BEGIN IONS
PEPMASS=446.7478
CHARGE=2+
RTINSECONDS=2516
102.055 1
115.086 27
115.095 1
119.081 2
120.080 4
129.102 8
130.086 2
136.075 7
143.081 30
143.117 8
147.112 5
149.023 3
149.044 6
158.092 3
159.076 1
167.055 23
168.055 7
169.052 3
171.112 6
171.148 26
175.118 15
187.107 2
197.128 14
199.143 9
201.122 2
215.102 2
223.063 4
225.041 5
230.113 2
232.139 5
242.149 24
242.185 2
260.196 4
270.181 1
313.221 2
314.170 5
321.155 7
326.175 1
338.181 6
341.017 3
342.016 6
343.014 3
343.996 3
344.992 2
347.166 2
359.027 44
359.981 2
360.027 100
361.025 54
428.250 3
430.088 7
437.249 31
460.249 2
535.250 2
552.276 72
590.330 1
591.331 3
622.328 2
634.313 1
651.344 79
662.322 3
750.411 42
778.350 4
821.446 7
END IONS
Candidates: {"AAVVDVYR": "99%"}
Modified residues: none
Molecular formula: C40H65N11O12
Calculated mass: 891.4814 Da
Precursor error: -0.4 ppm
Matched intensity: 54%
Backbone bonds with an ion: 7 of 7
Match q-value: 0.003
Source protein: Nicalin (AXG93_1748s1170, A0A176VKH5)
Residues: 38-45
Species: Marchantia polymorpha
Neutral mass: 891.481 Da
Specificity: one end was not made by the enzyme
Peaks accounted for: 115.086 a2, 136.075 Imm-Y, 143.081 b2, 143.117 internal AV-CO, 158.092 y1-NH3, 171.112 internal AV, 171.148 internal VV-CO, 175.118 y1, 187.107 internal VD-CO, 199.143 internal VV, 215.102 internal VD, 242.149 b3, 270.181 internal AVV, 314.170 internal VVD, 321.155 y2-NH3, 326.175 y5++, 338.181 y2, 437.249 y3, 535.250 y4-NH3, 552.276 y4, 634.313 y5-NH3, 651.344 y5, 750.411 y6, 821.446 y7

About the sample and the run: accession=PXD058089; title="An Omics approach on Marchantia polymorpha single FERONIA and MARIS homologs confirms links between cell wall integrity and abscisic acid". The sample material stems from Marchantia polymorpha. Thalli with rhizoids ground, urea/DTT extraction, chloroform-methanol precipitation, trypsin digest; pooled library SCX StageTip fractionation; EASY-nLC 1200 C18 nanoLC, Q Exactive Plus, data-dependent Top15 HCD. The sample: run type: fraction series; material: thallus with rhizoids; pooled conditions: Tak-1, Tak-2, Mpfer-1, Mpmri-1; extract: strong cation exchange fractionation; fraction: SCX fraction 6. Cleaved with trypsin. Spectra were recorded on Q Exactive Plus using HCD fragmentation.